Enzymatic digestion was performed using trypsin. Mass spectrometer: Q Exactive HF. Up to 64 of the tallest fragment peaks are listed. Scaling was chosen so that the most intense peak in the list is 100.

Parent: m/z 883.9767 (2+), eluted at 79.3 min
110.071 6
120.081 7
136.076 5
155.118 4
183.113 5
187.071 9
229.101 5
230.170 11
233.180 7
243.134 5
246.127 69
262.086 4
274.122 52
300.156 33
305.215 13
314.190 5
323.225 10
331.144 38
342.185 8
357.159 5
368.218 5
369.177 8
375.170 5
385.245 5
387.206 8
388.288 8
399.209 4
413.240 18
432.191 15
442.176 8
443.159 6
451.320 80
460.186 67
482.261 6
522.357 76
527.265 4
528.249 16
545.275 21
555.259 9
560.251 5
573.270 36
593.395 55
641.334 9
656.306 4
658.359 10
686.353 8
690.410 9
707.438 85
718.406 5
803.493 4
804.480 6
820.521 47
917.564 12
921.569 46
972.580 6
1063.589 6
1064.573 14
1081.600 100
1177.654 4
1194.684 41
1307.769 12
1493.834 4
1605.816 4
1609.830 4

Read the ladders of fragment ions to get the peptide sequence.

The precursor at m/z 883.9767, charge 2+, has a neutral mass of 1765.939 Da.

Stepping through the y ions from the C-terminus, beginning from water plus a proton (19.018):
y1 451.320: +432.302 = K(+304.21)
y2 522.357: +71.037 = A
y3 593.395: +71.038 = A
y4 707.438: +114.043 = N
y5 820.521: +113.083 = L/I
y6 921.569: +101.048 = T
y7 1081.600: +160.031 = C(+57.02)
y8 1194.684: +113.084 = L/I
y9 1307.769: +113.085 = L/I
y 1493.834: +186.065 = a mass that would fit W, or A + D, or E + G
Intact peptide (MH+) less the final y ion: 273.11 = a mass that would fit C(+57.02) + L/I, or S + W

b series from the N-terminal end, starting value H+ (1.007):
b2 274.122: +273.115 = a mass that would fit C(+57.02) + L/I, or S + W
b3 331.144: +57.022 = G
b4 460.186: +129.042 = E
b5 573.270: +113.084 = L/I
b6 686.353: +113.083 = L/I

These singly charged ions give only part of the sequence: {273.115}GELLC[Carbamidomethyl]TLNAAK[TMTpro]. L = Leu or Ile.

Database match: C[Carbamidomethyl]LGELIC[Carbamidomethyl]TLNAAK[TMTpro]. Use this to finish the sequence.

The gap of 273.115 is C[Carbamidomethyl]L, calculated 273.115.
Whole peptide: calculated 1765.939 Da, measured 1765.939.

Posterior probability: 99%
Ion assignments: 187.071: int. GE, 243.134: int. EL, 246.127: a(2), 262.086: int. C[Carbamidomethyl]T, 274.122: b(2), 300.156: int. LGE, 305.215: tag ion, 331.144: b(3), 357.159: int. IC[Carbamidomethyl]T-H2O, 375.170: int. IC[Carbamidomethyl]T, 387.206: int. LIC[Carbamidomethyl], 413.240: int. LGEL, 432.191: a(4), 442.176: b(4)-H2O, 451.320: y(1), 460.186: b(4), 522.357: y(2), 545.275: a(5), 555.259: b(5)-H2O, 573.270: b(5), 593.395: y(3), 658.359: a(6), 686.353: b(6), 690.410: y(4)-NH3, 707.438: y(4), 803.493: y(5)-NH3, 820.521: y(5), 921.569: y(6), 1063.589: y(7)-H2O, 1064.573: y(7)-NH3, 1081.600: y(7), 1177.654: y(8)-NH3, 1194.684: y(8), 1307.769: y(9), 1493.834: y(11)